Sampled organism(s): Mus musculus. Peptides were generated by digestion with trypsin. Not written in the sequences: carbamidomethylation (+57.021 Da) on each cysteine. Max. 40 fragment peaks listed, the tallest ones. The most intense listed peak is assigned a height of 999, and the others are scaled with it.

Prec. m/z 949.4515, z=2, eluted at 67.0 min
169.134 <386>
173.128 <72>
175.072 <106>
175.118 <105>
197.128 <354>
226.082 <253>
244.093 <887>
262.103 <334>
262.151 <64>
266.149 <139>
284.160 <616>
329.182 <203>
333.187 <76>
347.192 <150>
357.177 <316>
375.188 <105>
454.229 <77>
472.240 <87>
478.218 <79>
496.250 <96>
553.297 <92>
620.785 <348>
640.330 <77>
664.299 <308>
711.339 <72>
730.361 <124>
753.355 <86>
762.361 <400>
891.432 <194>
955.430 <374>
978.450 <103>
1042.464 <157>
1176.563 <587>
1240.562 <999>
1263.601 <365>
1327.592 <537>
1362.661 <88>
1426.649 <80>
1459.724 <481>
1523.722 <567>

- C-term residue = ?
  Residue: arginine (R).

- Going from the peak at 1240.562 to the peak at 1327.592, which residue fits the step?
  The gap amounts to 87.030; the matching residue is serine (S) at residue mass 87.032.

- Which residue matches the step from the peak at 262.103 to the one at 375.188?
  Observed difference: 113.085. Matching residue: leucine or isoleucine (L/I). Residue mass: 113.084.

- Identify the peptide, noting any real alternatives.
  #1 SSSLPVSPTSPM(ox)SQYASR (confidence 0.99)

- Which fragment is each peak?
  169.134 (internal-PV-28), 175.072 (b2), 175.118 (y1), 197.128 (internal-PV), 244.093 (b3-18), 262.103 (b3), 262.151 (y2), 266.149 (internal-PVS-18), 284.160 (internal-PVS), 333.187 (y3), 347.192 (a4), 357.177 (b4-18), 375.188 (b4), 454.229 (b5-18), 472.240 (b5), 496.250 (y4), 553.297 (b6-18), 620.785 (y11^2), 640.330 (b7-18), 664.299 (y12^2), 711.339 (y6), 730.361 (y14-64^2), 753.355 (y14-18^2), 762.361 (y14^2), 891.432 (y8-64), 955.430 (y8), 1042.464 (y9), 1176.563 (y11-64), 1240.562 (y11), 1263.601 (y12-64), 1327.592 (y12), 1362.661 (y13-64), 1426.649 (y13), 1459.724 (y14-64), 1523.722 (y14)